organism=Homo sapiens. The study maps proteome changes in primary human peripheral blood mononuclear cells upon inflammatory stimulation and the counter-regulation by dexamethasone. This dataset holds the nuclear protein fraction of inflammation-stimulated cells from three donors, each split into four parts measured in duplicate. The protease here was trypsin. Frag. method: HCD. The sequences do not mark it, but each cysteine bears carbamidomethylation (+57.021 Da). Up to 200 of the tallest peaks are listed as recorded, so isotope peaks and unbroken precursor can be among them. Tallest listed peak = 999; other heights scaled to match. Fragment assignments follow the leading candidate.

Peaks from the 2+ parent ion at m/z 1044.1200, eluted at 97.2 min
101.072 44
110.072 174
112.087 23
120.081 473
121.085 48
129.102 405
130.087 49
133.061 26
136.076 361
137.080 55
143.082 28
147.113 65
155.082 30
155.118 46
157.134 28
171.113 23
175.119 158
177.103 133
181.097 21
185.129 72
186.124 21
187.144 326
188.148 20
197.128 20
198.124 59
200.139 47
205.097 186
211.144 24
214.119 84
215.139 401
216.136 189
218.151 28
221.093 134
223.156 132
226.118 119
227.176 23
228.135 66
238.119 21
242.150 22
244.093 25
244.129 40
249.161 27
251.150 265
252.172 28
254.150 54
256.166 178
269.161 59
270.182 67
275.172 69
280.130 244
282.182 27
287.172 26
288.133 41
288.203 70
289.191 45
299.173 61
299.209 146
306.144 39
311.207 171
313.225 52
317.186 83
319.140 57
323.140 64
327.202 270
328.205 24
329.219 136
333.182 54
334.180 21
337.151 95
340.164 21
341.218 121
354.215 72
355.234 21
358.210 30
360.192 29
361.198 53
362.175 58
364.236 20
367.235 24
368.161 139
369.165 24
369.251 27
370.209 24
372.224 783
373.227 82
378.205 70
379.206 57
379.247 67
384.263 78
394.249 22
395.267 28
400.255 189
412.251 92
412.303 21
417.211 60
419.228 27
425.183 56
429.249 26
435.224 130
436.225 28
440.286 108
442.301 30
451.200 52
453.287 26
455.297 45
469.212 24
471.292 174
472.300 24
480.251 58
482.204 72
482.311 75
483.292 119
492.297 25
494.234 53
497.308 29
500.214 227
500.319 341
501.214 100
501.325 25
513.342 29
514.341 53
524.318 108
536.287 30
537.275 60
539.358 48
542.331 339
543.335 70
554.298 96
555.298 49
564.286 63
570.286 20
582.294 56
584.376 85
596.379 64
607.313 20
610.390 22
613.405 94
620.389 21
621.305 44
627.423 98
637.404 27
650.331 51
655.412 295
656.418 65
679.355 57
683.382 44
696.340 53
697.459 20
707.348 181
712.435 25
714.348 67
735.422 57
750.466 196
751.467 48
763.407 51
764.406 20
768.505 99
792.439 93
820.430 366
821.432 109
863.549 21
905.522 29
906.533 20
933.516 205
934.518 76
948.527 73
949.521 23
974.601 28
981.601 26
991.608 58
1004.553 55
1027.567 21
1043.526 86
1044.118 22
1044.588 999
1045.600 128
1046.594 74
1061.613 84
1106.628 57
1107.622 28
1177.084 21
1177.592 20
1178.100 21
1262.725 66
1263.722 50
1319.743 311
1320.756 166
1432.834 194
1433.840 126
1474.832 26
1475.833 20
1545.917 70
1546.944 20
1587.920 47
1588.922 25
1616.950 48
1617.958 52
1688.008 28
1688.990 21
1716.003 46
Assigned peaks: y1 +K (147.113), y2 +A (218.151), y3 +G (275.172), y4 +P (372.224), y5 +K (500.319), y6 +I (613.405), y7 +H (750.466), y8 +I (863.549), y9 +Q (991.608), y10 +D (1106.628), y12 +GV (1262.725), y13 +G (1319.743), y14 +L (1432.834), y15 +I (1545.917), y16 +A (1616.950), y17 +A (1688.008), b2 +SK (216.136), b3 +L (329.219), b4 +A (400.255), b5 +A (471.292), b6 +A (542.331), b7 +I (655.412), b8 +L (768.505), b11 +GGV (981.601), b15 (1474.832), b16 +I (1587.920), b17 +K (1716.003), y1-18 (129.102), y1-17 (130.087), y2-18 (200.139), y4-18 (354.215), y5-17 (483.292), y6-17 (596.379), b2-18 (198.124), b3-18 (311.207), b5-18 (453.287), b6-18 (524.318), b7-18 (637.404), b11-18(2+) (482.311), a7 (627.423), precursor(2+) (1044.118), internal AAA (214.119), internal PGA (226.118), internal LGG (228.135), internal LAA (256.166), internal KLA (313.225), internal LAAA (327.202), internal ILGG (341.218), internal AILG (355.234), internal IHI (364.236), internal AAIL (369.251), internal HIK (379.247), internal KLAA (384.263), internal QIHI (492.297), internal DQIH (494.234), imm(Q) (101.072), imm(H) (110.072), internal LAAA+i (328.205), y4+i (373.227), y5+i (501.325), b6+i (543.335), b7+i (656.418), y7+i (751.467), y10+i (1107.622), y12+i (1263.722), y13+i (1320.756), y14+i (1433.840), b15+i (1475.833), b16+i (1588.922), y16+i (1617.958)
Sequence: SKLAAAILGGVDQIHIKPGAK
Certainty: 99%
Modifications: none
Formula: C94H163N27O26
Precursor mass error: -0.4 ppm
Protein's organism: Homo sapiens
Observed mass: 2086.225 Da
Stretches of unproven order: S1-K2, G10-V11